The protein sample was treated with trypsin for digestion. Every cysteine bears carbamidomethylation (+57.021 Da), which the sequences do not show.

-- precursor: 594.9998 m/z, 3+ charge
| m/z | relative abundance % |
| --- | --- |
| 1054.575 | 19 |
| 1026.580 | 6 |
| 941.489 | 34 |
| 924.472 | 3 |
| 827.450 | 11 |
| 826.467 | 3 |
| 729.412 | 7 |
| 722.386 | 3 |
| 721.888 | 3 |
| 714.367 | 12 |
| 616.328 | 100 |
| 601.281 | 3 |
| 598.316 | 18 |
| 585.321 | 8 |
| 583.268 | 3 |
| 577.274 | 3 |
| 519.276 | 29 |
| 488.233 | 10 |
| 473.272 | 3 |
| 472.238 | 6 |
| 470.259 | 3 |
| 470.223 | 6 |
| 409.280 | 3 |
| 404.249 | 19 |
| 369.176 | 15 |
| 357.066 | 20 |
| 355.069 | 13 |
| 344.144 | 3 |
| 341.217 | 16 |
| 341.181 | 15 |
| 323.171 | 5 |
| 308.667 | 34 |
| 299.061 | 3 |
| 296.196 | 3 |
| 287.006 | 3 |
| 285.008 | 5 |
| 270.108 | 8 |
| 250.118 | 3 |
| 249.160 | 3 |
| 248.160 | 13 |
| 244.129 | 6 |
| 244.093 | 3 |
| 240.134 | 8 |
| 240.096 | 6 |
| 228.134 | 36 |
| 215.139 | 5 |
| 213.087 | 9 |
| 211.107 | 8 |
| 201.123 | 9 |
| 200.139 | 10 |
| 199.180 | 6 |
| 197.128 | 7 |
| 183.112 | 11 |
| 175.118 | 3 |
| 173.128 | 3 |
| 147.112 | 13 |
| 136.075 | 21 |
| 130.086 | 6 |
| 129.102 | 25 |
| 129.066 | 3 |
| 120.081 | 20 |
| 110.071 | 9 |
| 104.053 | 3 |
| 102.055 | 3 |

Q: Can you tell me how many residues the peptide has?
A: 16 residues in total.

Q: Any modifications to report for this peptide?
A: Yes, it carries deamidation on N12.

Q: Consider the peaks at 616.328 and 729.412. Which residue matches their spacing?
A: Here the gap is 113.084, a match for leucine or isoleucine (L/I) with its residue mass of 113.084.

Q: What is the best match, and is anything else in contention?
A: LNILEKDDILPN[Deamidated]GVTK (99%)

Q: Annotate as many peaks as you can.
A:
102.055	E immonium
129.102	y1-18
130.086	y1-17
147.112	y1
173.128	VT-28 internal
183.112	VT-18 internal
200.139	a2
201.123	VT internal
211.107	b2-17
213.087	PN[Deamidated] internal
228.134	b2
244.129	KD internal
248.160	y2
270.108	PN[Deamidated]G internal
308.667	y6^2+
341.217	b3
344.144	DDI internal
369.176	PN[Deamidated]GV internal
404.249	y4
470.223	PN[Deamidated]GVT internal
470.259	y9-18^2+
472.238	KDDI internal
519.276	y5
598.316	y6-18
616.328	y6
721.888	y13^2+
722.386	y13^2+ isotope
729.412	y7
826.467	b7
924.472	b8-17
941.489	b8
1026.580	a9
1054.575	b9

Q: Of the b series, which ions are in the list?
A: b2, b3, b7, b8 and b9.

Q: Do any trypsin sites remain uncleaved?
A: The sequence shows 1: after K6.

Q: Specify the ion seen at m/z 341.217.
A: What appears at m/z 341.217 is b3, namely the first 3 residues (LNI), charge 1+.

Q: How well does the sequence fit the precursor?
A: The expected m/z is 594.9998, making the error +0.1 ppm.